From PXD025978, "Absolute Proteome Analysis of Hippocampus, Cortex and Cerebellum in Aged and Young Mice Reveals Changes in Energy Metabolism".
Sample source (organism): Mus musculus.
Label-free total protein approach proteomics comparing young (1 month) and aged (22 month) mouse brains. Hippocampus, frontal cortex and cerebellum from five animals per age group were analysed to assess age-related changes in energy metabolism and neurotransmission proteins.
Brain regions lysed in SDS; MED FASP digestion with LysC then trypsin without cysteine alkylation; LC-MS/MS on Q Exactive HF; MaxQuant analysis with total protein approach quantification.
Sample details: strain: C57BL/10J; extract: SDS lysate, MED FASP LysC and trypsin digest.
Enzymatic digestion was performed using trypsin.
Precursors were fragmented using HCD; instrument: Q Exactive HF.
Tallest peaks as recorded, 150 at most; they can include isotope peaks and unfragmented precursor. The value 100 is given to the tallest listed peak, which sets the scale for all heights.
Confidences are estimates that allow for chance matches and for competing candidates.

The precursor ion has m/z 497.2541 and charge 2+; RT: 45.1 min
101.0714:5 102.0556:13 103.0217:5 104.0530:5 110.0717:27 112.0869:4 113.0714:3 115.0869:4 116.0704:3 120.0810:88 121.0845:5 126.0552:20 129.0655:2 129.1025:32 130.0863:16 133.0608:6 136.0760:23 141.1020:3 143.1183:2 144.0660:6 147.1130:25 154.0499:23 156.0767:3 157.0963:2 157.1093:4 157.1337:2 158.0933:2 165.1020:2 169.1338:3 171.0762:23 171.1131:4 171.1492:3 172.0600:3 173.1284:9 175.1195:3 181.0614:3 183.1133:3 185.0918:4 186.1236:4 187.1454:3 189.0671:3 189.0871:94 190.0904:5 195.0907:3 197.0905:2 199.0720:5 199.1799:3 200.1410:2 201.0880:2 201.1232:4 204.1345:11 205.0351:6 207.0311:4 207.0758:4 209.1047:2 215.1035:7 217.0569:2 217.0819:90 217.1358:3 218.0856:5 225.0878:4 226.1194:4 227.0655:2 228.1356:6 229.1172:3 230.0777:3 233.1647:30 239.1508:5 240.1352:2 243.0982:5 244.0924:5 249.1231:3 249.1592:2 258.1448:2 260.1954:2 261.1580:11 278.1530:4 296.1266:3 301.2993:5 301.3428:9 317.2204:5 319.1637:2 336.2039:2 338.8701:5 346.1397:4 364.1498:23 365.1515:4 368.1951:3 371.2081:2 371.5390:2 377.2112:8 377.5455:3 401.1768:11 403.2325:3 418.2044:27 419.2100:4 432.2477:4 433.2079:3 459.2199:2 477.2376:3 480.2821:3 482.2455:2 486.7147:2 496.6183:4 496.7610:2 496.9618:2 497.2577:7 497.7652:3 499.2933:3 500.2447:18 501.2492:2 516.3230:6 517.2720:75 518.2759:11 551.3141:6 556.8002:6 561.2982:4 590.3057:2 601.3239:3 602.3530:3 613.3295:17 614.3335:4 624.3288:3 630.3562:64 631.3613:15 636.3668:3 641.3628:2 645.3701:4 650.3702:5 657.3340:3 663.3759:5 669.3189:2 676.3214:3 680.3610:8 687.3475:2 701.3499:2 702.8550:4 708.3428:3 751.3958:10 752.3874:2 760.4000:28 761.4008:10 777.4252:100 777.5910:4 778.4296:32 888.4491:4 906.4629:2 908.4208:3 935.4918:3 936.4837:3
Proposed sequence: SEFLVREN
Assignment confidence: 0.99
Close rivals: none found
Formula: C43H68N12O15
Calculated mass: 992.4927 Da
Share of listed intensity explained: 58%
Bonds covered: 6 of 7
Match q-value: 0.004
Neutral mass: 992.494 Da
Residues whose order the peaks leave open: R6-E7
Annotated peaks: 102.0556 imm(E), 112.0869 imm(R-NH3), 120.0810 imm(F), 121.0845 imm(F) iso1, 133.0608 y1, 189.0871 a2, 190.0904 a2 iso1, 199.0720 b2-H2O, 217.0819 b2, 218.0856 b2 iso1, 233.1647 int(FL-CO), 244.0924 y2-H2O, 261.1580 int(FL), 346.1397 b3-H2O, 364.1498 b3, 365.1515 b3 iso1, 401.1768 y3-NH3, 418.2044 y3, 419.2100 y3 iso1, 459.2199 b4-H2O, 477.2376 b4, 500.2447 y4-NH3, 501.2492 y4-NH3 iso1, 517.2720 y4, 518.2759 y4 iso1, 613.3295 y5-NH3, 614.3335 y5-NH3 iso1, 630.3562 y5, 631.3613 y5 iso1, 760.4000 y6-NH3, 761.4008 y6-NH3 iso1, 777.4252 y6, 778.4296 y6 iso1, 888.4491 y7-H2O, 906.4629 y7